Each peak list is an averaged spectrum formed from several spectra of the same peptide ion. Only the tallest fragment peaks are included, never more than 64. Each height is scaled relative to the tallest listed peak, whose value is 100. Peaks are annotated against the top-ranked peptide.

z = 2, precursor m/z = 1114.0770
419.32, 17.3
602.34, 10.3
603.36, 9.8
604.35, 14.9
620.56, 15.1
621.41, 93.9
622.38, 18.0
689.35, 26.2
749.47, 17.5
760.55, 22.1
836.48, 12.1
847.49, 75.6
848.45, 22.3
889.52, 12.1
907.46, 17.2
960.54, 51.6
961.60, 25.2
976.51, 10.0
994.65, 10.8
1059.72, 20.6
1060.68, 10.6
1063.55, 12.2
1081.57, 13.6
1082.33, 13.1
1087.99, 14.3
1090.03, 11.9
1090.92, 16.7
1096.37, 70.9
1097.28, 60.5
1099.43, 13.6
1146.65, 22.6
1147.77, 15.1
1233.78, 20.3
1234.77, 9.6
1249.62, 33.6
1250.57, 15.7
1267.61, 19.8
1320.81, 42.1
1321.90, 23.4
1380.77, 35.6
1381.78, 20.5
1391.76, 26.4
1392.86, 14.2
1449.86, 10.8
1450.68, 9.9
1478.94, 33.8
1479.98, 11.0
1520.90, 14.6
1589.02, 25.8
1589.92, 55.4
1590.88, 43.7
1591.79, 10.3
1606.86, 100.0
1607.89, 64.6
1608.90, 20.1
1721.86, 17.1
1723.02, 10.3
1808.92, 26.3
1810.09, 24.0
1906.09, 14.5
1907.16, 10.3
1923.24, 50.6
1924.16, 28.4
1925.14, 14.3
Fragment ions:
m/z 419.32: b1
m/z 602.34: y5
m/z 604.35: b3-NH3
m/z 621.41: b3
m/z 622.38: b3 isotope
m/z 689.35: y6
m/z 749.47: b4
m/z 760.55: y7
m/z 836.48: b5
m/z 847.49: y8
m/z 848.45: y8 isotope
m/z 889.52: b6-H2O
m/z 907.46: b6
m/z 960.54: y9
m/z 961.60: y9 isotope
m/z 976.51: b7-H2O
m/z 1059.72: y10
m/z 1060.68: y10 isotope
m/z 1063.55: b8-H2O
m/z 1081.57: b8
m/z 1146.65: y11
m/z 1147.77: y11 isotope
m/z 1233.78: y12
m/z 1234.77: y12 isotope
m/z 1249.62: b10-H2O
m/z 1267.61: b10
m/z 1320.81: y13
m/z 1321.90: y13 isotope
m/z 1380.77: b11
m/z 1381.78: b11 isotope
m/z 1391.76: y14
m/z 1392.86: y14 isotope
m/z 1478.94: y15
m/z 1479.98: y15 isotope
m/z 1606.86: y16
m/z 1607.89: y16 isotope
m/z 1721.86: y17 or b15-H2O
m/z 1808.92: y18 or b16-H2O
Proposed sequence: (itraq8)-NSDQSASSSVLSASNSLLR, probability 99%
Molecular formula: C83[13C]7H155N28[15N]O36
Explained intensity: 64%
Order not shown by the fragments: S2-D3, N15-R19

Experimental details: The specimen is from Arabidopsis thaliana. Tandem mass spectra were obtained by CID. Fragment tolerance: 0.5 m/z.